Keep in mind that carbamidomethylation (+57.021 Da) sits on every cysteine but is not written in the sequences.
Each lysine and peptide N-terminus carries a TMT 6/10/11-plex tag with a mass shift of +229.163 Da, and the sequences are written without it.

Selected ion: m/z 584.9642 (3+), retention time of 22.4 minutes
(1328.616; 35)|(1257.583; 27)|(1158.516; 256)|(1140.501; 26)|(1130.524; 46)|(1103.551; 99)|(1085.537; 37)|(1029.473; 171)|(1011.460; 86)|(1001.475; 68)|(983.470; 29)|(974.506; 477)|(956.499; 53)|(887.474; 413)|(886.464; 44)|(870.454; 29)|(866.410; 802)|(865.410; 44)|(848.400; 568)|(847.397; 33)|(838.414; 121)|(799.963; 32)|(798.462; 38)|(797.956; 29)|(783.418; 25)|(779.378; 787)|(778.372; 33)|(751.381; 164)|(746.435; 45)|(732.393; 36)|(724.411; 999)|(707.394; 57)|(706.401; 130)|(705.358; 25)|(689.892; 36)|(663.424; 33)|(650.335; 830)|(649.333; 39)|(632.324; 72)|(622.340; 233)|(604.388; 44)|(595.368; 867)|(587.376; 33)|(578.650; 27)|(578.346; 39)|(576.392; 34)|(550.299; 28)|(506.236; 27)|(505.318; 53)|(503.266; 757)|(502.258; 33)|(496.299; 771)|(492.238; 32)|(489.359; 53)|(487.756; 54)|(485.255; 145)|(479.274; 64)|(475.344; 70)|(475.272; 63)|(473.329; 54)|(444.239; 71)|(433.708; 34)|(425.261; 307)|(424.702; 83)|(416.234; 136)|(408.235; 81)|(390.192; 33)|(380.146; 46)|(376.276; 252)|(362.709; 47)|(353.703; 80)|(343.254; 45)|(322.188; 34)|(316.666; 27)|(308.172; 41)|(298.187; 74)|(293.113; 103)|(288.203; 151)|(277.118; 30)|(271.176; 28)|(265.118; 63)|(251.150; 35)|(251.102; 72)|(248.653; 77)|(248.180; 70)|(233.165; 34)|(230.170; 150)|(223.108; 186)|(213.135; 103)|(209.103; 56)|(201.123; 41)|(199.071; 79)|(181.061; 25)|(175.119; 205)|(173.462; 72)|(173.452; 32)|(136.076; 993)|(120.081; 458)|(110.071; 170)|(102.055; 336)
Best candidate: GESFESYEVAHLR (99%)
PTMs: only the fixed ones | Backbone bonds with an ion: 11 of 12 | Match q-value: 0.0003 | Source protein: Coiled-coil domain-containing protein 63 (CCDC63, Q8NA47) | Protein's organism: Homo sapiens | Precursor neutral mass: 1751.871 Da
Ions assigned: 102.055 (imm E), 110.071 (imm H), 120.081 (imm F), 136.076 (imm Y), 175.119 (y1), 209.103 (int. AH), 213.135 (y3++), 223.108 (int. SY-CO), 230.170 (intact tag), 248.653 (y4++), 251.102 (int. SY), 251.150 (int. HL), 265.118 (int. YE-CO), 271.176 (y2-NH3), 277.118 (int. FE), 288.203 (y2), 293.113 (int. YE), 298.187 (y5++), 308.172 (int. VAH), 322.188 (int. AHL), 353.703 (y6-H2O++), 362.709 (y6++), 380.146 (int. ESY), 408.235 (y3-NH3), 416.234 (b2), 425.261 (y3), 444.239 (y7++), 475.272 (a3), 479.274 (y4-NH3), 485.255 (b3-H2O), 487.756 (y8++), 496.299 (y4), 503.266 (b3), 578.346 (y5-NH3), 595.368 (y5), 622.340 (a4), 632.324 (b4-H2O), 650.335 (b4), 706.401 (y6-H2O), 724.411 (y6), 751.381 (a5), 779.378 (b5), 838.414 (a6), 848.400 (b6-H2O), 866.410 (b6), 870.454 (y7-NH3), 887.474 (y7), 956.499 (y8-H2O), 974.506 (y8), 1001.475 (a7), 1011.460 (b7-H2O), 1029.473 (b7), 1085.537 (y9-H2O), 1103.551 (y9), 1130.524 (a8), 1140.501 (b8-H2O), 1158.516 (b8), 1257.583 (b9), 1328.616 (b10)

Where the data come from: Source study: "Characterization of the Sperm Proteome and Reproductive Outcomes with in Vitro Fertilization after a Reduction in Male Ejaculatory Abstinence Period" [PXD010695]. This sample is of Homo sapiens origin. The sample: material: sperm from semen; clinical group: normal. Proteolytic enzyme: trypsin. Mass spectrometer Orbitrap Fusion, fragmentation HCD.